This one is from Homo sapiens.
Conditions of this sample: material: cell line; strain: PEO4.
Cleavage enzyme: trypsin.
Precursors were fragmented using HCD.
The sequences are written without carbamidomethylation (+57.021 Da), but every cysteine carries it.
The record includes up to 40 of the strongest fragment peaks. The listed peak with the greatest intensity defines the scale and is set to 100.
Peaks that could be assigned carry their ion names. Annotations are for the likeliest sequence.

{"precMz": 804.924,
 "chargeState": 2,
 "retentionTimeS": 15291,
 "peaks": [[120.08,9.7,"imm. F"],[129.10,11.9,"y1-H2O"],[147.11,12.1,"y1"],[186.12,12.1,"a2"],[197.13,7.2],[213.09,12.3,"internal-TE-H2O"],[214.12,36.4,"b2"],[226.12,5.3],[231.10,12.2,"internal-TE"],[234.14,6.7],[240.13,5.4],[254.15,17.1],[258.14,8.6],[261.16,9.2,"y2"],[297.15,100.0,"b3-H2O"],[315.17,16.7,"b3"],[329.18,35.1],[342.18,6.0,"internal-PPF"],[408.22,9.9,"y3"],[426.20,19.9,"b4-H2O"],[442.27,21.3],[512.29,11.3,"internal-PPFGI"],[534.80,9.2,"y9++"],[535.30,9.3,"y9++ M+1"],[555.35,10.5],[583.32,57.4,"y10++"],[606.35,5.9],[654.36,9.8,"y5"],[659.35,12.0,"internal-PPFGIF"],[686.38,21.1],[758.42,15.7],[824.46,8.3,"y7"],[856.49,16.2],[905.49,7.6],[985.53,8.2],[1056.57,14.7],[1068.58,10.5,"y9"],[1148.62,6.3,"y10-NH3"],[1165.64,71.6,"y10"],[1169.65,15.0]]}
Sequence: [+43.0058]-GITEPPFGIFVFNK, 99%
Formula: C78H113N17O20 | Share of listed intensity explained: 68% | Bond coverage: 9 of 13 | Species: Homo sapiens